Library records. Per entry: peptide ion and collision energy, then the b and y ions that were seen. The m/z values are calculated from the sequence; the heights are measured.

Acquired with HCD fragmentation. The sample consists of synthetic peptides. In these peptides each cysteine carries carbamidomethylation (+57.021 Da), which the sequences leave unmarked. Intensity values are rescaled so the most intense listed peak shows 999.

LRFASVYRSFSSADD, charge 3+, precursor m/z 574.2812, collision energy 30
mz 134.045 abund 400 <y1>
mz 249.072 abund 400 <y2>
mz 270.192 abund 20 <b2>
mz 320.109 abund 20 <y3>
mz 497.285 abund 60 <b8²⁺>
mz 540.801 abund 30 <b9²⁺>
mz 575.330 abund 40 <b5>
mz 614.335 abund 110 <b10²⁺>
mz 657.851 abund 190 <b11²⁺>
mz 674.398 abund 40 <b6>
mz 701.367 abund 420 <b12²⁺>
mz 736.886 abund 679 <b13²⁺>
mz 794.399 abund 999 <b14²⁺>

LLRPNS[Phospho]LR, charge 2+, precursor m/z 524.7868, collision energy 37
mz 175.119 abund 999 <y1>
mz 227.175 abund 220 <b2>
mz 288.203 abund 539 <y2>
mz 383.277 abund 549 <b3>
mz 480.329 abund 50 <b4>
mz 594.372 abund 160 <b5>
mz 666.297 abund 40 <y5>

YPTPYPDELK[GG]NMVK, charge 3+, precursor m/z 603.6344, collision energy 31
mz 147.113 abund 639 <y1>
mz 246.181 abund 250 <y2>
mz 261.123 abund 759 <b2>
mz 362.171 abund 380 <b3>
mz 367.205 abund 130 <y5²⁺>
mz 377.222 abund 110 <y3>
mz 423.747 abund 150 <y6²⁺>
mz 459.224 abund 210 <b4>
mz 491.265 abund 490 <y4>
mz 594.308 abund 999 <y9²⁺>
mz 622.287 abund 529 <b5>
mz 675.840 abund 160 <y10²⁺>
mz 716.841 abund 40 <b11²⁺>
mz 724.366 abund 639 <y11²⁺>
mz 733.403 abund 839 <y5>
mz 774.890 abund 440 <y12²⁺>
mz 823.416 abund 110 <y13²⁺>
mz 834.367 abund 310 <b7>
mz 846.487 abund 310 <y6>
mz 963.409 abund 330 <b8>
mz 975.529 abund 150 <y7>
mz 1076.494 abund 100 <b9>
mz 1090.556 abund 160 <y8>
mz 1187.609 abund 509 <y9>
mz 1350.672 abund 40 <y10>

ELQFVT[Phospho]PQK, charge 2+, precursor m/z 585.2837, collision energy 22
mz 147.113 abund 70 <y1>
mz 243.134 abund 190 <b2>
mz 371.193 abund 220 <b3>
mz 372.224 abund 240 <y3>
mz 464.220 abund 310 <y7²⁺>
mz 518.261 abund 60 <b4>
mz 520.762 abund 40 <y8²⁺>
mz 553.238 abund 689 <y4>
mz 617.329 abund 60 <b5>
mz 652.307 abund 420 <y5>
mz 799.375 abund 999 <y6>
mz 927.434 abund 240 <y7>

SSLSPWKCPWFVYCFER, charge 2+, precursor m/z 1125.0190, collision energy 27
mz 175.119 abund 238 <y1>
mz 288.155 abund 79 <b3>
mz 375.187 abund 238 <b4>
mz 451.230 abund 79 <y3>
mz 472.240 abund 127 <b5>
mz 611.261 abund 143 <y4>
mz 658.320 abund 190 <b6>
mz 774.324 abund 317 <y5>
mz 786.414 abund 190 <b7>
mz 796.363 abund 79 <y11²⁺>
mz 873.392 abund 206 <y6>
mz 889.403 abund 63 <y12²⁺>
mz 937.929 abund 349 <y13²⁺>
mz 946.445 abund 602 <b8>
mz 981.445 abund 143 <y14²⁺>
mz 1020.461 abund 111 <y7>
mz 1206.540 abund 48 <y8>
mz 1229.577 abund 63 <b10>
mz 1303.593 abund 999 <y9>
mz 1463.624 abund 761 <y10>
mz 1591.719 abund 127 <y11>
mz 1874.851 abund 63 <y13>

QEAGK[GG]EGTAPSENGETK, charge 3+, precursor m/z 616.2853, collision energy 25
mz 248.160 abund 50 <y2>
mz 258.108 abund 60 <b2>
mz 329.146 abund 20 <b3>
mz 386.167 abund 20 <b4>
mz 431.201 abund 899 <y8²⁺>
mz 434.225 abund 10 <y4>
mz 458.212 abund 20 <b8²⁺>
mz 466.720 abund 200 <y9²⁺>
mz 493.731 abund 80 <b9²⁺>
mz 545.754 abund 10 <y11²⁺>
mz 548.267 abund 40 <y5>
mz 610.276 abund 390 <y12²⁺>
mz 677.310 abund 50 <y6>
mz 731.344 abund 10 <y13²⁺>
mz 759.855 abund 50 <y14²⁺>
mz 764.342 abund 120 <y7>
mz 795.374 abund 110 <y15²⁺>
mz 859.895 abund 20 <y16²⁺>
mz 861.395 abund 999 <y8>
mz 915.417 abund 30 <b8>
mz 932.432 abund 110 <y9>
mz 986.454 abund 80 <b9>
mz 1033.480 abund 20 <y10>
mz 1090.501 abund 30 <y11>
mz 1219.544 abund 10 <y12>

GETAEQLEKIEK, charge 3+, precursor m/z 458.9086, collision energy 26
mz 147.113 abund 90 <y1>
mz 187.071 abund 290 <b2>
mz 276.155 abund 50 <y2>
mz 288.119 abund 40 <b3>
mz 380.234 abund 20 <y6²⁺>
mz 389.239 abund 50 <y3>
mz 444.263 abund 60 <y7²⁺>
mz 508.785 abund 230 <y8²⁺>
mz 517.334 abund 60 <y4>
mz 544.303 abund 380 <y9²⁺>
mz 594.827 abund 999 <y10²⁺>
mz 646.377 abund 90 <y5>
mz 759.461 abund 100 <y6>
mz 887.520 abund 70 <y7>
mz 1016.562 abund 70 <y8>

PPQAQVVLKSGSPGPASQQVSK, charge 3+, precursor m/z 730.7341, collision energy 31
mz 147.113 abund 296 <y1>
mz 195.113 abund 74 <b2>
mz 234.145 abund 407 <y2>
mz 323.171 abund 148 <b3>
mz 333.213 abund 74 <y3>
mz 394.208 abund 74 <b4>
mz 422.730 abund 185 <y8²⁺>
mz 499.767 abund 740 <y10²⁺>
mz 522.267 abund 185 <b5>
mz 524.811 abund 259 <b10²⁺>
mz 543.283 abund 74 <y11²⁺>
mz 596.838 abund 185 <b12²⁺>
mz 615.310 abund 111 <y13²⁺>
mz 621.336 abund 407 <b6>
mz 673.875 abund 148 <b14²⁺>
mz 676.362 abund 333 <y6>
mz 679.357 abund 185 <y14²⁺>
mz 720.404 abund 592 <b7>
mz 735.899 abund 74 <y15²⁺>
mz 757.920 abund 148 <b16²⁺>
mz 833.488 abund 629 <b8>
mz 844.452 abund 333 <y8>
mz 865.465 abund 74 <b18²⁺>
mz 901.474 abund 296 <y9>
mz 929.495 abund 185 <b19²⁺>
mz 934.515 abund 148 <y19²⁺>
mz 979.029 abund 111 <b20²⁺>
mz 998.527 abund 999 <y10>
mz 1022.545 abund 74 <b21²⁺>
mz 1085.559 abund 74 <y11>
mz 1142.580 abund 185 <y12>
mz 1192.668 abund 74 <b12>
mz 1229.612 abund 222 <y13>
mz 1357.707 abund 74 <y14>